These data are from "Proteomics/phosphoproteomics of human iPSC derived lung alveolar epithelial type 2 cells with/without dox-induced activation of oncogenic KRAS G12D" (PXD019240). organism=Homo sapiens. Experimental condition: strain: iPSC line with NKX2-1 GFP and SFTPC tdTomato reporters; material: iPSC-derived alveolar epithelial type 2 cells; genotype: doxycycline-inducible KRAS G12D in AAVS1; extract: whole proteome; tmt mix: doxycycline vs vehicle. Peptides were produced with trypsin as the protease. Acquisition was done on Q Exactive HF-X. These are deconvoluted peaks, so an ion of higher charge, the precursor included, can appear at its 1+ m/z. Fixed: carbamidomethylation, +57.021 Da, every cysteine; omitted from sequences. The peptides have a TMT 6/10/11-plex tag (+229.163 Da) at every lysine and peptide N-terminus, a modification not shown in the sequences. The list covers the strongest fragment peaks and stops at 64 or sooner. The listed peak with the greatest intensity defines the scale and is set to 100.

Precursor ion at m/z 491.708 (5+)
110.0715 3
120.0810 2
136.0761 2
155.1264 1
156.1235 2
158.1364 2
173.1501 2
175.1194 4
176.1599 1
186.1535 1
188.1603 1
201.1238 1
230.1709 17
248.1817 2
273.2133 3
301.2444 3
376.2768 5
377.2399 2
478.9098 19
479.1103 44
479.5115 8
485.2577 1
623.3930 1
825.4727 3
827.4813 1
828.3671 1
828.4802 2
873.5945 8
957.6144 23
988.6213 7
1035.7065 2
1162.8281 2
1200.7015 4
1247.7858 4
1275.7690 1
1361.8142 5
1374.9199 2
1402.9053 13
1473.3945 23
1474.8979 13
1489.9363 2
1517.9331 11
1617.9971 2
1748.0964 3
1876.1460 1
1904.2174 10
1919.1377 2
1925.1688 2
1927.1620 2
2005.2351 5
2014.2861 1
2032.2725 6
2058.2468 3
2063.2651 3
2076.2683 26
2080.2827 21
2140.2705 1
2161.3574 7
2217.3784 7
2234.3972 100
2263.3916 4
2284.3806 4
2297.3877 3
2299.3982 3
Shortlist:
* FVKKPDDGKM[Oxidation]K, probability 90%
PTMs: oxidation on M10
Elemental formula: C98[13C]20H197N20[15N]5O27S
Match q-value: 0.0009
Protein's organism: Homo sapiens
Precursor neutral mass: 2453.504 Da
Ions assigned: {"120.0810": "imm(F)", "230.1709": "cleaved tag", "376.2768": "y1", "377.2399": "b1", "478.9098": "p-CH4SO^5+", "479.1103": "p-CH4SO^5+ iso1", "873.5945": "y4-CH4SO", "957.6144": "b9-H2O^2+", "988.6213": "y5-CH4SO", "1200.7015": "y7-CH4SO", "1402.9053": "b6", "1489.9363": "a7", "1517.9331": "b7", "2014.2861": "y10-CH4SO"}